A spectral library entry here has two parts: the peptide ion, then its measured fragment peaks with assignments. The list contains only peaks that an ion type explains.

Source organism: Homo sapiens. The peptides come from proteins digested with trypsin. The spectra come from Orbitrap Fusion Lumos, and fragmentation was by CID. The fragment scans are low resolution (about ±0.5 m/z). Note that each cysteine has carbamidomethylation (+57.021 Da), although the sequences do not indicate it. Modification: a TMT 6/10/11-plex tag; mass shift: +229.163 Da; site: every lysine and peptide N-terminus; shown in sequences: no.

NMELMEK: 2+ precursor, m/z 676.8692
344.2	16	b1
376.3	30	y1
377.3	10	y1 iso1
505.4	23	y2 or y6 2+
604.3	25	b3
619.4	14	y3-NH3
636.5	14	y3
668.1	100	precursor-H2O 2+
717.4	13	b4
749.5	25	y4
848.5	17	b5
878.5	24	y5
977.5	27	b6
1009.6	22	y6
Conf.: 0.98

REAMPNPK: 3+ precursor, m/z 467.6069
237.3	14	y2 2+
258.1	9	b2 2+
293.8	12	b3 2+
342.8	16	y4 2+
359.3	41	b4 2+
376.3	27	y1
386.3	5	b1
407.9	25	b5 2+
462.0	68	precursor-H2O 3+
473.4	100	y2
474.4	11	y2 iso1
513.4	6	b7 2+
569.4	17	y3-H2O or b3-NH3
586.5	11	b3
684.5	23	y4
717.5	28	b4
718.5	6	b4 iso1
928.6	10	b6
Conf.: 0.99

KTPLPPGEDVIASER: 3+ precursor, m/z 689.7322
344.7	7	b2 2+
449.9	66	b4 2+
498.4	12	b5 2+
536.8	10	y10 2+
575.5	9	y5 or b7 2+
585.6	100	y11 2+
640.0	26	b8 2+
674.5	33	y6
683.9	15	precursor-H2O 3+
697.5	8	b9 2+
803.8	12	b11 2+
839.4	8	b12 2+
898.7	46	b4
899.7	17	b4 iso1
947.3	11	b14 2+
1072.6	16	y10
1073.5	9	y10 iso1
1169.6	24	y11
1170.6	21	y11 iso1
Conf.: 0.99

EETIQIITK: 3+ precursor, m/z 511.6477
376.4	43	y1
377.4	9	y1 iso1
472.3	43	b6 2+
477.3	100	y2
478.3	30	y2 iso1
529.1	73	b7 2+
589.3	5	b3
590.5	22	y3
591.5	10	y3 iso1
702.4	9	b4
703.4	10	y4
830.5	21	b5
943.5	11	b6
Conf.: 0.99

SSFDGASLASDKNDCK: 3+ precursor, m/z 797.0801
536.3	40	y2
561.9	100	y5 2+
619.5	7	y6 2+
663.1	9	y7 2+ or y14 3+
666.3	58	b4
667.3	8	b4 iso1
748.5	6	y4-NH3
765.0	45	y4
766.1	15	y4 iso1
791.2	24	precursor-H2O 3+
813.1	7	b12 2+
862.6	83	y12 2+
918.6	9	b14-H2O 2+
927.6	83	b14 2+
993.7	7	y14 2+
1037.0	6	y15 2+
1065.5	8	b9
1122.5	7	y5
1267.6	35	b11
1268.6	8	b11 iso1
Conf.: 0.99

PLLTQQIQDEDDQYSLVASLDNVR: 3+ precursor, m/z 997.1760
503.3	20	y4
553.5	7	b3
616.4	13	y5
703.4	42	y6
704.3	15	y6 iso1
774.5	54	y7
775.5	18	y7 iso1
782.6	6	b5
873.5	24	y8
874.7	7	y8 iso1
877.5	10	b13 2+
910.6	7	b6
950.3	10	b14-H2O 2+
959.2	100	b14 2+
1023.7	14	b7
1024.7	7	b7 iso1
1050.3	48	b16-H2O 2+
1073.6	18	y10
1074.7	9	y10 iso1
1099.7	7	b17-H2O 2+
1108.8	69	b17 2+
1144.3	38	b18 2+
1151.7	14	b8
1152.7	9	b8 iso1
1187.9	9	b19 2+
1235.4	24	b20-H2O 2+
1408.5	31	b23 2+
Conf.: 0.90